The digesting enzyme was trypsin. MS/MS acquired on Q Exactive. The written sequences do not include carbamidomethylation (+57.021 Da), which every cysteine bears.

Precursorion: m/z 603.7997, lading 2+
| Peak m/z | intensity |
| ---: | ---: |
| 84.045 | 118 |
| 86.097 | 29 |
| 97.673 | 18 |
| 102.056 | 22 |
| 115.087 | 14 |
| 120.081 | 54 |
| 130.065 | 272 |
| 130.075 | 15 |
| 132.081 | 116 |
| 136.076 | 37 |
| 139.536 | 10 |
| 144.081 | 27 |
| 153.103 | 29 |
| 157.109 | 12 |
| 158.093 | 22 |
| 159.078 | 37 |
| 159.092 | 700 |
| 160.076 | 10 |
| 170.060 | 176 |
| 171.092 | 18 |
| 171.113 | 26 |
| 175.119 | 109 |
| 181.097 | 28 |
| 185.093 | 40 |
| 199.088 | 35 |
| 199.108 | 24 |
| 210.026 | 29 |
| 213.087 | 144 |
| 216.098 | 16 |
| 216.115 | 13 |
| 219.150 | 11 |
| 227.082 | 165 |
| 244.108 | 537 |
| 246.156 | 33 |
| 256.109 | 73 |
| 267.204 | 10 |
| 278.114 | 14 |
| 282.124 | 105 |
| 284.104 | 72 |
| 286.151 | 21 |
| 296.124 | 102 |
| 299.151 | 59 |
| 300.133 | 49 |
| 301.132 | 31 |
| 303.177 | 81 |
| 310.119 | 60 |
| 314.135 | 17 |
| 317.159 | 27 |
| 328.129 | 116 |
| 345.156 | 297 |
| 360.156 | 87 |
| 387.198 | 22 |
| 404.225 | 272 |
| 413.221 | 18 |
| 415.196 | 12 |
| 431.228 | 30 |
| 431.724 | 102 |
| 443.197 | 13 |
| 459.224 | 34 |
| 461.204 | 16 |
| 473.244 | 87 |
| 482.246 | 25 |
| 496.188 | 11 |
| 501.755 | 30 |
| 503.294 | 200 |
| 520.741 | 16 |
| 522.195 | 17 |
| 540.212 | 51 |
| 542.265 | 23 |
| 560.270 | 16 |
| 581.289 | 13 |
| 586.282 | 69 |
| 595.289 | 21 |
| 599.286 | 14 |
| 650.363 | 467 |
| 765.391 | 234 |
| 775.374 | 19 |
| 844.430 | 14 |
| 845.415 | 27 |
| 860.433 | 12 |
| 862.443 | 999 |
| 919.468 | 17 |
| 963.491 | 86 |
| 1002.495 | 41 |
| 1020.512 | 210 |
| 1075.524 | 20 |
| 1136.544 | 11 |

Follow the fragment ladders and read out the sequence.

Precursor record: m/z 603.7997 | charge 2+ | neutral mass 1205.585 Da.

The y-ion series, read from the C-terminus, with a start of 19.018 (water plus a proton):
y1 175.119: +156.101 = R
y2 246.156: +71.037 = A
y3 303.177: +57.021 = G
y4 404.225: +101.048 = T
y5 503.294: +99.069 = V
y6 650.363: +147.069 = F
y7 765.391: +115.028 = D
y8 862.443: +97.052 = P
y9 963.491: +101.048 = T
y10 1020.512: +57.021 = G
Gap from the last y ion to MH+: 186.08 = W

b-ion ladder, read starting at the N-terminus, from a single proton (1.007):
b2 244.108: +243.101 = a gap, perhaps D + Q, or E + N, or G + W
b3 345.156: +101.048 = T

Spectrum assigned to WGTPDFVTGAR (calc. 1205.583 Da).

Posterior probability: 99%
Fragment ions:
ion	m/z
imm(F)	120.081
y1-18	157.109
y1-17	158.093
int. GT	159.078
imm(W)	159.092
int. TP-28	171.113
y1	175.119
int. TP-18	181.097
int. PD-28	185.093
int. TP	199.108
int. PD	213.087
a2	216.115
b2	244.108
y2	246.156
y3-17	286.151
int. TPD-18	296.124
y3	303.177
int. TPD	314.135
a3	317.159
b3	345.156
int. PDF	360.156
y4-17	387.198
y4	404.225
y8^2	431.724
int. PDFV	459.224
int. TPDF	461.204
y9-18^2	473.244
y9^2	482.246
y10-18^2	501.755
y5	503.294
int. PDFVT	560.270
precursor-17^2	595.289
y6	650.363
y7	765.391
y8-18	844.430
y8-17	845.415
y8	862.443
y9	963.491
y10-18	1002.495
y10	1020.512